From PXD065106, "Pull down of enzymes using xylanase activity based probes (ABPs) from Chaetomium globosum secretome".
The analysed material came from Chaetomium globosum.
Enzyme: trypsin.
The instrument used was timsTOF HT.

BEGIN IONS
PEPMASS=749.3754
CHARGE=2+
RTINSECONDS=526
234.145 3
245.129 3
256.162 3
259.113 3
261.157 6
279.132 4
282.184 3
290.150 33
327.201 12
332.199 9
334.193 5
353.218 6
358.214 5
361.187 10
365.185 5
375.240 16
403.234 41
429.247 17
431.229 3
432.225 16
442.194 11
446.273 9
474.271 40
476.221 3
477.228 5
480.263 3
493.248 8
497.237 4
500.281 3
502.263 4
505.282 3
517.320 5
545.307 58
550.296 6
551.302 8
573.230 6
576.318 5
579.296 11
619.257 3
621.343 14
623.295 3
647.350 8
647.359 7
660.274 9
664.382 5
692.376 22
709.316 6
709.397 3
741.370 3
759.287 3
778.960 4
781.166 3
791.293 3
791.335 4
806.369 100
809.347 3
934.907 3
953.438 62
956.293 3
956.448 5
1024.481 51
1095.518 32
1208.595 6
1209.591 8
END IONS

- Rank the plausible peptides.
  AAFLAAFPSEQMSK - confident

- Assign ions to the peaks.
  y7	806.369
y8	953.438
b6	545.307
y9	1024.481
b4	403.234
b5	474.271
b3	290.150
y10	1095.518
b7	692.376
a4	375.240
internal PSEQ	442.194
a5	446.273
internal AFL	332.199
y11 isotope	1209.591
y4	493.248
internal PSEQM	573.230
y11	1208.595
y6	709.316
a7	664.382
y3	365.185
y8²⁺	477.228
internal FP	245.129
y4-NH3	476.221
y2	234.145

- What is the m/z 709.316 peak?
  The peak at m/z 709.316 is y6: the last 6 residues (SEQMSK), charge 1+.

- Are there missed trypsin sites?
  No site was missed.